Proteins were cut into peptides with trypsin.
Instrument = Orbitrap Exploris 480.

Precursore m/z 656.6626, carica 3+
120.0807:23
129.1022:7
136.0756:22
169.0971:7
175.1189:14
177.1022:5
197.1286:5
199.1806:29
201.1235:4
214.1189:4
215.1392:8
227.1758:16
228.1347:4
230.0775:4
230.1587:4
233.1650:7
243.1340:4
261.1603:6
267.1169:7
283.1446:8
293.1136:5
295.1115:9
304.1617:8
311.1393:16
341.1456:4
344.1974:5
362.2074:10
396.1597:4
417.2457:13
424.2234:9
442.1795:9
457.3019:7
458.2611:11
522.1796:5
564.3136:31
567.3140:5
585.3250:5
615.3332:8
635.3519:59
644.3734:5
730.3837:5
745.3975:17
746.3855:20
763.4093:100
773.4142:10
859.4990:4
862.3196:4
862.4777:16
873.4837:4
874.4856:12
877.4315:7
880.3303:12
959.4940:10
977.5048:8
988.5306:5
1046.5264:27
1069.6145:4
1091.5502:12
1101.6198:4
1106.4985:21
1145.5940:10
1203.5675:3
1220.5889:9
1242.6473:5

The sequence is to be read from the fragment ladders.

Precursor neutral mass is 1966.966 Da (m/z 656.6626, charge state 3+).

The y ladder begins at 19.018 (water plus a proton) and is read from the C-terminus:
y1 175.1189: +156.1011 = R
y2 304.1617: +129.0428 = E
y3 417.2457: +113.0840 = L/I
y4 564.3136: +147.0679 = F
y5 635.3519: +71.0383 = A
y6 763.4093: +128.0574 = Q
y7 862.4777: +99.0684 = V
y8 977.5048: +115.0271 = D
y9 1091.5502: +114.0454 = N
y10 1220.5889: +129.0387 = E
Last y ion to whole peptide (MH+): 747.38 = an open gap

b ions, from the N-terminus, starting at a proton (1.007):
b2 227.1758: +226.1685 = a mass that would fit L/I + L/I
b? 585.3250: +358.1492 = an open gap
b? 877.4315: +292.1065 = a gap that fits E + Y (order open)
b? 1106.4985: +229.0670 = a gap that fits D + N (order open)

Across the two ladders, b 585.3250 to the complement of y 1220.5889: 163.07 = Y

Combined: {226.1685}{358.1492}YENDVQAFLER. These steps give only the mass of each gap. L stands for leucine or isoleucine, which have the same mass.

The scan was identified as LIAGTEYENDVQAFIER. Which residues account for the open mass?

The gap of 226.1685 is LI, calculated 226.168.
The gap of 358.1492 is AGTE, calculated 358.149.
The peptide's calculated mass is 1966.964 Da.

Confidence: firm, 99%
Fragment ions: [(120.0807, "imm(F)"), (136.0756, "imm(Y)"), (175.1189, "y1"), (199.1806, "a2"), (215.1392, "int IE-28"), (227.1758, "b2"), (228.1347, "int VQ"), (230.0775, "int ND"), (233.1650, "int FI-28"), (243.1340, "int IE"), (261.1603, "int FI"), (293.1136, "int EY"), (304.1617, "y2"), (417.2457, "y3"), (522.1796, "int YEND"), (564.3136, "y4"), (567.3140, "b6-18"), (585.3250, "b6"), (635.3519, "y5"), (730.3837, "b7-18"), (745.3975, "y6-18"), (746.3855, "y6-17"), (763.4093, "y6"), (862.4777, "y7"), (877.4315, "b8"), (959.4940, "y8-18"), (977.5048, "y8"), (1091.5502, "y9"), (1106.4985, "b10"), (1203.5675, "y10-17"), (1220.5889, "y10")]